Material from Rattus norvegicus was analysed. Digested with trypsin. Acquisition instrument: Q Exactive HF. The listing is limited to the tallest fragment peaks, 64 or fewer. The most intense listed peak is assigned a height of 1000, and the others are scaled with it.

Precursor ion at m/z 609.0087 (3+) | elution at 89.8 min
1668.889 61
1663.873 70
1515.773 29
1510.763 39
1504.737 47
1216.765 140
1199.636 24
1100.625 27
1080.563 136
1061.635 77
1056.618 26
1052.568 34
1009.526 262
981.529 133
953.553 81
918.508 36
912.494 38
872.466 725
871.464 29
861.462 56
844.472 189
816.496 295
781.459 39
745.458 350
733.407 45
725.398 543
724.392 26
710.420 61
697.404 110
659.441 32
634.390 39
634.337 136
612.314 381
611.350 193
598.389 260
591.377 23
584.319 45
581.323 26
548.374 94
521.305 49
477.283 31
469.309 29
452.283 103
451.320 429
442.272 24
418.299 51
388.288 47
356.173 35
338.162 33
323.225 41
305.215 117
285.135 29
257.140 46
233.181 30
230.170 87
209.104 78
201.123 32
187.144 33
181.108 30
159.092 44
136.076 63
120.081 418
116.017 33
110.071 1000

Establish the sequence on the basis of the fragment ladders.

In neutral form, the 3+ precursor at m/z 609.0087 has a mass of 1824.004 Da.

Here is the y series, read from the C-terminus and starting from water plus a proton (19.018):
y1 451.320: +432.302 = K(+304.21)
y2 598.389: +147.069 = F
y3 745.458: +147.069 = F
y4 816.496: +71.038 = A
y5 953.553: +137.057 = H
y6 1100.625: +147.072 = F
Interval from the last y ion to the full peptide (MH+): 724.39 = unidentified residues

Start at 1.007 (a proton) and follow the b series from the N-terminus:
b1 452.283: +451.276 = F with the terminal +304.21
b2 612.314: +160.031 = C(+57.02)
b3 725.398: +113.084 = L/I
b4 872.466: +147.068 = F
b5 1009.526: +137.060 = H
b6 1080.563: +71.037 = A
Step from the final b ion to the whole peptide (MH+ - H2O): 726.44 = unidentified residues

With a calculated mass of 1824.004 Da, (tmtpro)-FC(cam)LFHAFFK(tmtpro) is the matched peptide. These steps cannot tell L from I.

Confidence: 0.99
Annotated peaks: 451.320 is y1, 598.389 is y2, 745.458 is y3, 816.496 is y4, 953.553 is y5, 477.283 is y5 2+, 1100.625 is y6, 452.283 is b1, 612.314 is b2, 725.398 is b3, 872.466 is b4, 1009.526 is b5, 1080.563 is b6, 584.319 is a2, 697.404 is a3, 844.472 is a4, 981.529 is a5, 1052.568 is a6, 181.108 is internal HA-CO, 209.104 is internal HA, 257.140 is internal FH-CO, 285.135 is internal FH, 356.173 is internal FHA, 110.071 is imm(H), 120.081 is imm(F), 305.215 is cleaved tag